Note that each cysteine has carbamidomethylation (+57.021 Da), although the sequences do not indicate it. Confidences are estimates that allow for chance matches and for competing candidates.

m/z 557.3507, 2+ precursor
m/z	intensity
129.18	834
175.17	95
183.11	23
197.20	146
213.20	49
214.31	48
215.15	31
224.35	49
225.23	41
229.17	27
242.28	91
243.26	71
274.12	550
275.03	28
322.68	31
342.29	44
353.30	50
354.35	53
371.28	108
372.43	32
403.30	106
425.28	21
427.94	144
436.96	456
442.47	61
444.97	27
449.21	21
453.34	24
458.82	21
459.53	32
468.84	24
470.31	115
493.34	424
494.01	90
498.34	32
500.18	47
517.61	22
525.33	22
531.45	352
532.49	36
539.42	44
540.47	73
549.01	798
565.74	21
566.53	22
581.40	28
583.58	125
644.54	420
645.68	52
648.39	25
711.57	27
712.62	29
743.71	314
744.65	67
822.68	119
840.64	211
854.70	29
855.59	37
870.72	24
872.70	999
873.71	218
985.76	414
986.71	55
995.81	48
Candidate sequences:
- KIEVIKEVR (confidence 90%)
Modified residues: none; Mass error: -4.4 ppm; Cleavages seen: 8 of 8; Protein match: Large ribosomal subunit protein bL12 (rplL, A9W8N7); Residues: 70-78; Species: Methylorubrum extorquens; Residues whose order the peaks leave open: none
Peaks accounted for:
175.17  y1+
224.35  b2-H2O+
242.28  b2+
274.12  y2+
353.30  b3-H2O+
354.35  b3-NH3+
371.28  b3+
403.30  y3+
427.94  y7-H2O++
436.96  y7++
453.34  b4-NH3+
470.31  b4+
493.34  y8++
531.45  y4+
532.49  y4+ M+1
566.53  b5-NH3+
583.58  b5+
644.54  y5+
645.68  y5+ M+1
711.57  b6+
743.71  y6+
744.65  y6+ M+1
822.68  b7-H2O+
840.64  b7+
854.70  y7-H2O+
855.59  y7-NH3+
872.70  y7+
873.71  y7+ M+1
985.76  y8+
986.71  y8+ M+1

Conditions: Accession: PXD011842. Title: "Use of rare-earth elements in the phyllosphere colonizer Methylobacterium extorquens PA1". The sample was taken from Methylorubrum extorquens PA1. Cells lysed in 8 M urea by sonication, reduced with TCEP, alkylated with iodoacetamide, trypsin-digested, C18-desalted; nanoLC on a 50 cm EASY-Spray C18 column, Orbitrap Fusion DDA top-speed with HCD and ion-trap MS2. Sample details: strain: PA1; material: bacterial cells. enzyme=trypsin. For these measurements the instrument was Orbitrap Fusion and fragmentation was done by HCD. Fragments were measured at unit resolution, so match them within 0.5 m/z.